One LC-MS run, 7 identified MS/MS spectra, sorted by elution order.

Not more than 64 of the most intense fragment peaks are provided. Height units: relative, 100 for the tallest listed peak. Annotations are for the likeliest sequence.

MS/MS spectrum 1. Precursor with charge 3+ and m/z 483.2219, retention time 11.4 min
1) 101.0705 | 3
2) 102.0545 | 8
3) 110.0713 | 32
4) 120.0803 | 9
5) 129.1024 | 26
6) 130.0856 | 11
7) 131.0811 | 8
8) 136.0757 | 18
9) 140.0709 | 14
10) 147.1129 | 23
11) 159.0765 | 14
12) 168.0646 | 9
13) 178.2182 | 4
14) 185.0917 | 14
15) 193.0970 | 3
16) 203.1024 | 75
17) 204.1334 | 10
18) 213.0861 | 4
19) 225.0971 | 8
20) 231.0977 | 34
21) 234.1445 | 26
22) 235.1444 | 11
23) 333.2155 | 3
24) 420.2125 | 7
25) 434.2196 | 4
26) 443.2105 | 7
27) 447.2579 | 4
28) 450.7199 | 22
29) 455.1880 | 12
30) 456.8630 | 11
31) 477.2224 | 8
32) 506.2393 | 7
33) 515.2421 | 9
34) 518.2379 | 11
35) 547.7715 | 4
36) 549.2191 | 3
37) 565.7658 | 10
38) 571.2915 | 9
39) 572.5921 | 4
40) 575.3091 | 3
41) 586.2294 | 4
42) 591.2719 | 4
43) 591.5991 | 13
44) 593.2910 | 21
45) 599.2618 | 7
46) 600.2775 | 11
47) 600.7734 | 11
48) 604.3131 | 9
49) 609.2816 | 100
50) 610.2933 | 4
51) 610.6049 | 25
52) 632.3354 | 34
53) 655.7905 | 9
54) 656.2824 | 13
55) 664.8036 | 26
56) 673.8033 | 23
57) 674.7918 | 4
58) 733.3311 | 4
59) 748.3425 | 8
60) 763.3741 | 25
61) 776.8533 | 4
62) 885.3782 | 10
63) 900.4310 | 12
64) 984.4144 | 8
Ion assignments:
  147.11 y1 +K
  234.14 y2 +S
  333.22 y3 +V
  447.26 y4 +N
  575.31 y5 +Q
  632.34 y6 +G
  763.37 y7 +M
  900.43 y8 +H
  450.72 y8++
  515.24 y9++ +E
  565.77 y10++ +T
  609.28 y11++ +S
  673.80 y12++ +E
  231.10 b2 +TE
  129.10 y1-H2O
  130.09 y1-NH3
  506.24 y9-H2O++
  600.28 y11-H2O++
  600.77 y11-NH3++
  664.80 y12-H2O++
  213.09 b2-H2O
  549.22 b10-H2O++
  203.10 a2
  477.22 precursor-H2O+++
  455.19 int. STEH
  101.07 imm. Q
  102.05 imm. E
  110.07 imm. H
Sequence: TESTEHMGQNVSK, probability 0.99

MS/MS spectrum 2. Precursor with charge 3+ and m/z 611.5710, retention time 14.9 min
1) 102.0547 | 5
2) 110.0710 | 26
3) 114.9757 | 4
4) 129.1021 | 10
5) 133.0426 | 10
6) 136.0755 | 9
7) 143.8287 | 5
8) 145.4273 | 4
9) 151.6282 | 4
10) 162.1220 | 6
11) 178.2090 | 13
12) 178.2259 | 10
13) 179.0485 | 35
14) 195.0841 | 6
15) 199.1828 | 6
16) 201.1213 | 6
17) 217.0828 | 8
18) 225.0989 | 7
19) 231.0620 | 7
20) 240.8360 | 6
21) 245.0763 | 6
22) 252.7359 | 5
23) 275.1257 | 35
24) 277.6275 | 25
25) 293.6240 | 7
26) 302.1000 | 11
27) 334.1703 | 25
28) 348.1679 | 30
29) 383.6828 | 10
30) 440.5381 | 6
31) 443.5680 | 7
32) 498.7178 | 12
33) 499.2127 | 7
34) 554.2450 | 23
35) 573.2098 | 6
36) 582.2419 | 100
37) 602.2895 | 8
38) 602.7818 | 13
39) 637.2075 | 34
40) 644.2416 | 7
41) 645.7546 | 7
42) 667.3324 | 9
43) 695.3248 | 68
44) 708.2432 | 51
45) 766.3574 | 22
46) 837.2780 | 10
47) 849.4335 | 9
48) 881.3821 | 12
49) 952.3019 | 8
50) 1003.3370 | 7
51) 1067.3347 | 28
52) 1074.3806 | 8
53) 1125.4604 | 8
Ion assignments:
  179.05 y1 +C[+57.0215]
  637.21 y5
  708.24 y6 +A
  837.28 y7 +E
  952.30 y8 +D
  1067.33 y9 +D
  275.13 b2 +HH
  582.24 b5 +SGY
  695.32 b6 +L
  348.17 b6++
  766.36 b7 +A
  383.68 b7++
  881.38 b8 +D
  498.72 b9++ +D
  1125.46 b10 +E
  573.21 y5-CH4SO
  644.24 y6-CH4SO
  1003.34 y9-CH4SO
  1074.38 y10-CH4SO
  334.17 a3
  554.25 a5
  667.33 a6
  217.08 int. DE-CO
  225.10 int. HS
  231.06 int. DD
  245.08 int. DE
  302.10 int. ADD
  102.05 imm. E
  110.07 imm. H
  133.04 imm. C(cam)
  136.08 imm. Y
  499.21 b9++ 13C
Sequence: HHSGYLADDEASHSM[+15.9949]C[+57.0215], probability 0.99

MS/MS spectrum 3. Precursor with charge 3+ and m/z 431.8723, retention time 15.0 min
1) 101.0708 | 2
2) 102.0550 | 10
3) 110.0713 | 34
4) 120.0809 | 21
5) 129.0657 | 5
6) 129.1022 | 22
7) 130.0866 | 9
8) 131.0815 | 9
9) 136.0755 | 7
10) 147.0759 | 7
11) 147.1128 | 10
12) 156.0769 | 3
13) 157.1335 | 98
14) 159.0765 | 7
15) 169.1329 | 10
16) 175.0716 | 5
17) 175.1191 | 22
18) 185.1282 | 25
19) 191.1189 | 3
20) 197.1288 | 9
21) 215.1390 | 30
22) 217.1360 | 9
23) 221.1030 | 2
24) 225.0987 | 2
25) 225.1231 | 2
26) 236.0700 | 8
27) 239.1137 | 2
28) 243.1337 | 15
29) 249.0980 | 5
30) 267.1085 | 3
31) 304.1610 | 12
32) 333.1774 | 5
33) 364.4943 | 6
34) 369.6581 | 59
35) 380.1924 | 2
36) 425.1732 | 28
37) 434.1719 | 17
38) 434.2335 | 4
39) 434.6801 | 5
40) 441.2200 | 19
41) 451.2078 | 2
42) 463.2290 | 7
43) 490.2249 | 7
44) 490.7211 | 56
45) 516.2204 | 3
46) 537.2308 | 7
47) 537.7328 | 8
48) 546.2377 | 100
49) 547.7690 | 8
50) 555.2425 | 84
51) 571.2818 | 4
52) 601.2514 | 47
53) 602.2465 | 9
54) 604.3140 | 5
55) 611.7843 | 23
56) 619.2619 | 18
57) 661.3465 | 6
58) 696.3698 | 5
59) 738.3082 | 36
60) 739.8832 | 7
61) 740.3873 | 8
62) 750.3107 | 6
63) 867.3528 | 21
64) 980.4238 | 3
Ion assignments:
  175.12 y1 +R
  304.16 y2 +E
  441.22 y3 +H
  601.25 y4 +C[+57.0215]
  738.31 y5 +H
  369.66 y5++
  867.35 y6 +E
  490.72 y7++ +L
  555.24 y8++ +E
  611.78 y9++ +L
  185.13 b2 +AL
  425.17 y6-H2O++
  546.24 y8-H2O++
  157.13 a2
  215.14 int. LE-CO
  225.12 int. LE-H2O
  239.11 int. EH-CO
  243.13 int. LE
  249.10 int. EH-H2O
  267.11 int. EH
  380.19 int. LEH
  102.06 imm. E
  110.07 imm. H
  602.25 y4 13C
Sequence: ALELEHC[+57.0215]HER, probability 0.99

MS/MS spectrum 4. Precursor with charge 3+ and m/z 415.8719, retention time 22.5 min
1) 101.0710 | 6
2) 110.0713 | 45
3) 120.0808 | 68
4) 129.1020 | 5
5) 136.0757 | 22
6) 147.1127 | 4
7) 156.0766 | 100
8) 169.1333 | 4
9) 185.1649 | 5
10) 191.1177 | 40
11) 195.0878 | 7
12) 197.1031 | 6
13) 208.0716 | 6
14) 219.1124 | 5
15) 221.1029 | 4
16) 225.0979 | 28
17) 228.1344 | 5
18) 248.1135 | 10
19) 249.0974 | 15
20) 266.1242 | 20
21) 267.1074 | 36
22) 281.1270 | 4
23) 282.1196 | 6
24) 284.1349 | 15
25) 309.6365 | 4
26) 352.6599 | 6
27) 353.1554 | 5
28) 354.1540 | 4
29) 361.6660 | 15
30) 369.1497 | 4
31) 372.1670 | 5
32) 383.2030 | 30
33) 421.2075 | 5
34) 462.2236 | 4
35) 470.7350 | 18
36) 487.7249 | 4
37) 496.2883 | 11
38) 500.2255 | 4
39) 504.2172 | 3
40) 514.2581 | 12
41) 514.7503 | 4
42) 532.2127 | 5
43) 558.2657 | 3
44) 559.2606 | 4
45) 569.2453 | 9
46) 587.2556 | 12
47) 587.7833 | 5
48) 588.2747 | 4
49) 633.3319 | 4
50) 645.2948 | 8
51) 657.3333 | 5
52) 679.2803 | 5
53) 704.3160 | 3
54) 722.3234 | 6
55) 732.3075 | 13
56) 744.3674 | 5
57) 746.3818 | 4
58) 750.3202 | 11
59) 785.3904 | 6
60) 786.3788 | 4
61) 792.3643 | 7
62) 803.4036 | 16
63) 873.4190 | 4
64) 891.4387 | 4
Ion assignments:
  156.08 y1 +H
  284.13 y2 +Q
  383.20 y3 +V
  496.29 y4 +L
  746.38 y6 +SY
  803.40 y7 +G
  470.74 y8++ +H
  587.78 y10++ +FS
  219.11 b2 +AF
  500.23 b5 +SHG
  587.26 b6 +S
  750.32 b7 +Y
  266.12 y2-H2O
  267.11 y2-NH3
  785.39 y7-H2O
  786.38 y7-NH3
  462.22 y8-NH3++
  569.25 b6-H2O
  732.31 b7-H2O
  191.12 a2
  559.26 a6
  722.32 a7
  195.09 int. HG
  197.10 int. SH-CO
  225.10 int. SH
  228.13 int. VQ
  282.12 int. SHG
  354.15 int. FSH-H2O
  369.15 int. SHGS
  372.17 int. FSH
  421.21 int. GSYL
  101.07 imm. Q
  110.07 imm. H
  120.08 imm. F
  136.08 imm. Y
  588.27 y10++ 13C
Sequence: AFSHGSYLVQH, probability 0.99

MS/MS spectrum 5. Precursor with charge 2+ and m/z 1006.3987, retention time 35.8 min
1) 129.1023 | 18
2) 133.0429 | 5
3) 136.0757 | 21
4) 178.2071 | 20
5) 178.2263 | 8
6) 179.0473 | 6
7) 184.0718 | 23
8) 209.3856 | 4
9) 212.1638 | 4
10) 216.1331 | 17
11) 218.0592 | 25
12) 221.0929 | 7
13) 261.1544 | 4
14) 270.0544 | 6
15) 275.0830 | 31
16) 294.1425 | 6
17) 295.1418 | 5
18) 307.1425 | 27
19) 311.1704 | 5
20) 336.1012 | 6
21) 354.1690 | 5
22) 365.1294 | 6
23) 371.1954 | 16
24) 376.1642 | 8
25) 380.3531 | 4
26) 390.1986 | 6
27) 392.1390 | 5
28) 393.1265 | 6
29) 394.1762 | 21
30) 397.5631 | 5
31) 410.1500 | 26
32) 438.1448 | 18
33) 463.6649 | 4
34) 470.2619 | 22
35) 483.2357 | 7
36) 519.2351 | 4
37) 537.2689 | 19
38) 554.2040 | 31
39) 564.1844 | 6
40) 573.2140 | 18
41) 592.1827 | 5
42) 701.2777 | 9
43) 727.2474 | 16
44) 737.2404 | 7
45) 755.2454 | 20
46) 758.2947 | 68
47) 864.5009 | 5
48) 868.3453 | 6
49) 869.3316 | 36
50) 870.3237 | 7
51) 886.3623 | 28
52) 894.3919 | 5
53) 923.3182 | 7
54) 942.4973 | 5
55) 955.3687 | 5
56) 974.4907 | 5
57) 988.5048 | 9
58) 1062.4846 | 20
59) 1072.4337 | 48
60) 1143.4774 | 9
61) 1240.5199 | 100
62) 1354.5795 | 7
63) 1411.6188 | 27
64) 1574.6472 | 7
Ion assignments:
  179.05 y1 +C[+57.0215]
  307.14 y2 +K
  394.18 y3 +S
  554.20 y4 +C[+57.0215]
  701.28 y5 +F
  758.29 y6 +G
  886.36 y7 +Q
  1072.43 y8 +W
  1143.48 y9 +A
  1240.52 y10 +P
  1354.58 y11 +N
  1411.62 y12 +G
  1574.65 y13 +Y
  218.06 b2 +GC[+57.0215]
  275.08 b3 +G
  438.14 b4 +Y
  869.33 b8
  376.16 y3-H2O
  868.35 y7-H2O
  755.25 b7-NH3
  923.32 b9-NH3
  410.15 a4
  216.13 int. SK
  221.09 int. GY
  365.13 int. GFC[+57.0215]
  483.24 int. PAWQ
  519.24 int. WQGF
  133.04 imm. C(cam)
  136.08 imm. Y
  870.32 b8 13C
Sequence: GC[+57.0215]GYYGNPAWQGFC[+57.0215]SKC[+57.0215], probability 0.99

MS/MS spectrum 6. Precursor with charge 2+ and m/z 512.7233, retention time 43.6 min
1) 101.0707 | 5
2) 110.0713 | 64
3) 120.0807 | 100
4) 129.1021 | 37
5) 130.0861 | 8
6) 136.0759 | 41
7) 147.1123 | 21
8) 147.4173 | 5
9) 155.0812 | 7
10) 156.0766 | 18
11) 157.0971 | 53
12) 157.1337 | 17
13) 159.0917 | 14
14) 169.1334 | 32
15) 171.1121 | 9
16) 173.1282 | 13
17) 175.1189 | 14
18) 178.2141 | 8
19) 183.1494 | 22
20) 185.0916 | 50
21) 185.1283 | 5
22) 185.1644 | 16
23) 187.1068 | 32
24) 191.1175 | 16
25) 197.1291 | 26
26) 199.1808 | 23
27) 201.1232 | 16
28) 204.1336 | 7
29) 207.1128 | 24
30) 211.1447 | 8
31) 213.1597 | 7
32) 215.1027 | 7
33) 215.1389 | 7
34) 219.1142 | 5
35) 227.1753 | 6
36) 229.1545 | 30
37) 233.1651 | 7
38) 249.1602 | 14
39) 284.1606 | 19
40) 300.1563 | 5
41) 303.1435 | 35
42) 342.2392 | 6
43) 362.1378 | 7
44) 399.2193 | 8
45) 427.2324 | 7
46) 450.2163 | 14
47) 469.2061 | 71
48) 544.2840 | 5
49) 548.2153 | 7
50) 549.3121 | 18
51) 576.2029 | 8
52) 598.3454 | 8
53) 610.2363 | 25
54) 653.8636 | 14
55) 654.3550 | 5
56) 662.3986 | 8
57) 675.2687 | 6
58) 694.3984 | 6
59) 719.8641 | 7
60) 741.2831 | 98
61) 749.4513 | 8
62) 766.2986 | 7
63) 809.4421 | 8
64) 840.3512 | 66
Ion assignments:
  303.14 y2 +HF
  450.22 y3 +F
  610.24 y4 +C[+57.0215]
  741.28 y5 +M
  840.35 y6 +V
  469.21 y7++ +P
  185.09 b2 +SP
  284.16 b3 +V
  157.10 a2
  169.13 int. PV-CO
  197.13 int. PV
  576.20 int. MC[+57.0215]FH
  110.07 imm. H
  120.08 imm. F
Sequence: SPVMC[+57.0215]FHF, probability 0.99

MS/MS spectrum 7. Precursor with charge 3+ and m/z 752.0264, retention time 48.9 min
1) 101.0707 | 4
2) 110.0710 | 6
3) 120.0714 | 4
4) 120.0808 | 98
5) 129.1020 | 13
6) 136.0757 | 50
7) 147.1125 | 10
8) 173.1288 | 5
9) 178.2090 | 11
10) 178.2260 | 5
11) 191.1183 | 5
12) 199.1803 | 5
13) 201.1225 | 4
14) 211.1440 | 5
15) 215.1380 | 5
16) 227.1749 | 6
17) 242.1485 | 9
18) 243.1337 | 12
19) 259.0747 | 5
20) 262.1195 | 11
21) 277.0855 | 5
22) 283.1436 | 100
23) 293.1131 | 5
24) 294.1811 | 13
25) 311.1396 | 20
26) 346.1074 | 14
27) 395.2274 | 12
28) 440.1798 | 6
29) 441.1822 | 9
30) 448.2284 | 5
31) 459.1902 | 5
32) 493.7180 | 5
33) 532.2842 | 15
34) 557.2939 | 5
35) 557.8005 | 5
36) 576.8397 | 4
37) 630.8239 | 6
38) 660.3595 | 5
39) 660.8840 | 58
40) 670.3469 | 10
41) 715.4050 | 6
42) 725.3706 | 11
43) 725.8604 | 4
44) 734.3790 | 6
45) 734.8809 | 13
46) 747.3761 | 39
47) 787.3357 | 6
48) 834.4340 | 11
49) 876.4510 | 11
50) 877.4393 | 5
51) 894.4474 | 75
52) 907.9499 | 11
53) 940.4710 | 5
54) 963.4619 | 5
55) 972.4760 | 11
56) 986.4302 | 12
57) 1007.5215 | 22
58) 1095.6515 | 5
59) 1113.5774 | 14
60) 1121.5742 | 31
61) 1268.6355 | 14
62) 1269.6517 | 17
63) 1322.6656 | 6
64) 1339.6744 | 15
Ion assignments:
  147.11 y1 +K
  294.18 y2 +F
  395.23 y3 +T
  532.28 y4 +H
  660.36 y5 +Q
  747.38 y6 +S
  894.45 y7 +F
  1007.52 y8 +I
  1121.57 y9 +N
  1268.64 y10 +F
  1339.67 y11 +A
  670.35 y11++
  734.38 y12++ +Q
  834.43 y14++ +SL
  907.95 y15++ +M[+15.9949]
  972.48 y16++ +E
  311.14 b2 +FY
  440.18 b3 +E
  787.34 b6 +M[+15.9949]SL
  986.43 b8 +QA
  129.10 y1-H2O
  876.45 y7-H2O
  877.44 y7-NH3
  1322.67 y11-NH3
  725.37 y12-H2O++
  725.86 y12-NH3++
  940.47 y16-CH4SO++
  963.46 y16-H2O++
  283.14 a2
  173.13 int. SL-CO
  201.12 int. SL
  242.15 int. LQ
  259.07 int. EM[+15.9949]-H2O
  262.12 int. FN
  277.09 int. EM[+15.9949]
  293.11 int. YE
  101.07 imm. Q
  110.07 imm. H
  120.08 imm. F
  136.08 imm. Y
  1269.65 y10 13C
Sequence: FYEM[+15.9949]SLQAFNIFSQHTFK, probability 0.99

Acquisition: Recorded for this sample: run type: standard; material: synthetic tryptic peptide pool. Instrument: Orbitrap Fusion ETD (fragmentation by HCD). Source: synthetic peptides.